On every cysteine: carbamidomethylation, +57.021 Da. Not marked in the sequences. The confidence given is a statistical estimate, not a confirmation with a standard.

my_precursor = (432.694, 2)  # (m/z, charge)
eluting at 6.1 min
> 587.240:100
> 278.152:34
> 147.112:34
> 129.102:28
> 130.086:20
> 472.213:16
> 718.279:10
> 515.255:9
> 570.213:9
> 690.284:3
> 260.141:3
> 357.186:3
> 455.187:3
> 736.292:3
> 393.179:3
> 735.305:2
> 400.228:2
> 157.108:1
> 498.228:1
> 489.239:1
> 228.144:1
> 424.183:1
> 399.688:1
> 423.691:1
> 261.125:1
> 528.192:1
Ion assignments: [(147.112, "y1"), (278.152, "y2"), (393.179, "y3"), (228.144, "b2"), (357.186, "b3"), (472.213, "b4"), (587.240, "b5"), (718.279, "b6"), (129.102, "y1-H2O"), (130.086, "y1-NH3"), (260.141, "y2-H2O"), (261.125, "y2-NH3"), (455.187, "b4-NH3"), (570.213, "b5-NH3"), (690.284, "a6"), (423.691, "precursor-H2O(2+)"), (424.183, "precursor-NH3(2+)")]
Match: RAEDDMK (near certain, 99%)
Formula: C33H57N11O14S
Explained intensity: 92%
Bonds covered: 5 of 6
Species: Mus musculus
Observed mass: 863.373 Da
Stretches of unproven order: R1-A2

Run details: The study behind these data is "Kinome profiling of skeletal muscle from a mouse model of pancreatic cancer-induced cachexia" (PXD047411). Source organism: Mus musculus. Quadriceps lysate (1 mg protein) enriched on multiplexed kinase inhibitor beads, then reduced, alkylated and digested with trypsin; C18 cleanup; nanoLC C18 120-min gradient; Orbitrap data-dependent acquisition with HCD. Experimental condition: strain: C57BL/6J; material: quadriceps muscle; extract: multiplexed kinase inhibitor bead enrichment. The digest was prepared with trypsin. Fragmentation by HCD; spectra measured on Q Exactive HF.